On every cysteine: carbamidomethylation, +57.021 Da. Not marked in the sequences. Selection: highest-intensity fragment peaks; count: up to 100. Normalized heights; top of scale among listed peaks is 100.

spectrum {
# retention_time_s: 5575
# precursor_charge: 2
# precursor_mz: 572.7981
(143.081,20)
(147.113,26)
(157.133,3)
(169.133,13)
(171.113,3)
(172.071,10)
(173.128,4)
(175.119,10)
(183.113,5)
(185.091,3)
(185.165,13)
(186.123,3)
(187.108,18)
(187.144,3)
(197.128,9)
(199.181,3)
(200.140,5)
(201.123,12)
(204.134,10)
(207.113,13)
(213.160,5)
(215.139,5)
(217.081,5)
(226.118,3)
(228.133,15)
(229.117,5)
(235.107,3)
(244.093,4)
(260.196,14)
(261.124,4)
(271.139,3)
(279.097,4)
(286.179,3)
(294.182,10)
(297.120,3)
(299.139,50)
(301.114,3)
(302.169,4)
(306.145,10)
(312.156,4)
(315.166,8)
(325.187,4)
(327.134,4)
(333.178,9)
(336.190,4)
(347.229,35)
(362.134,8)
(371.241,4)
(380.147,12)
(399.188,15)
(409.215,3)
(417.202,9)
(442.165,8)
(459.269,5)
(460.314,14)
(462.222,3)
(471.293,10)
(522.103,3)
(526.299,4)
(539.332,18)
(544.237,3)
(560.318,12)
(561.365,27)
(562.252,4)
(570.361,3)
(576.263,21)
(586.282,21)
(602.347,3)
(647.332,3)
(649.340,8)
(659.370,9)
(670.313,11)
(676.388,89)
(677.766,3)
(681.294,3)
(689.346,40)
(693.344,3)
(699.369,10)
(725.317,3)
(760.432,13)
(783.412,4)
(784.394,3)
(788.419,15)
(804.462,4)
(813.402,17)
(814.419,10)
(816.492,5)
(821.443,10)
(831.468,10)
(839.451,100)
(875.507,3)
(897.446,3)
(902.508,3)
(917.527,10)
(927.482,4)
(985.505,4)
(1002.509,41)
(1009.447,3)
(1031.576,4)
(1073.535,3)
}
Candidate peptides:
#1 AAYYDTLSLK: firm
Modified residues: none
Formula: C53H81N11O17
Theoretical neutral mass: 1143.5812 Da
Mass error: +0.4 ppm
Intensity explained: 39%
Bonds covered: 8 of 9
Source protein: Tryptophan 2-monooxygenase (B9G79_06550, A0A1Z3N762)
Marked peaks:
143.081,b2
147.113,y1
260.196,y2
302.169,int TLS
306.145,b3
347.229,y3
362.134,int YDT-H2O
380.147,int YDT
460.314,y4
561.365,y5
676.388,y6
821.443,y7-H2O
839.451,y7
1002.509,y8

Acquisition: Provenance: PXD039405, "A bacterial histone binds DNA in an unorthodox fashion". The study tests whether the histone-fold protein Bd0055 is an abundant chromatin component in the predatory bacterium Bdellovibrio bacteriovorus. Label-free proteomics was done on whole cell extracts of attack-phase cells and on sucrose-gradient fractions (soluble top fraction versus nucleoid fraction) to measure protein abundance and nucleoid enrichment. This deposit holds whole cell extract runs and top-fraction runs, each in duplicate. Sample conditions: organism: Bdellovibrio bacteriovorus; material: cells; extract: whole cell extract; method: Q Exactive, HCD, 120 min gradient. Proteolysis: trypsin. MS2 fragmentation method: HCD.